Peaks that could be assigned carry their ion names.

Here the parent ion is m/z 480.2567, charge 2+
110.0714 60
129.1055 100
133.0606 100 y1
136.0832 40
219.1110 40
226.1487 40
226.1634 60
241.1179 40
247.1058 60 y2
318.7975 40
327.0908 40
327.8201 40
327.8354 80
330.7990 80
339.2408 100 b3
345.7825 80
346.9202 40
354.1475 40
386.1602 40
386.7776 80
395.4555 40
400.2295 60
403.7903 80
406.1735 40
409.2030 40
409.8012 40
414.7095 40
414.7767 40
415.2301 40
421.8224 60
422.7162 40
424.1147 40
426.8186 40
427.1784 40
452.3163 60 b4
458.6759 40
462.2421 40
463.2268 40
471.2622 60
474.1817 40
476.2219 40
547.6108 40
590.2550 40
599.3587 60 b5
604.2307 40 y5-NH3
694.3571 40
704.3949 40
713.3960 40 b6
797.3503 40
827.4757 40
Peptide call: KPLLM[Oxidation]NNN [99%]
Elemental formula: C40H70N12O13S
Error: +8.6 ppm
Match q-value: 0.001
Stretches of unproven order: K1-L3

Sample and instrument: organism=Cannabis sativa. Sample conditions: material: hypocotyl; treatment: cadmium + silicon. Protease used: trypsin. Measured on TripleTOF 6600 (CID).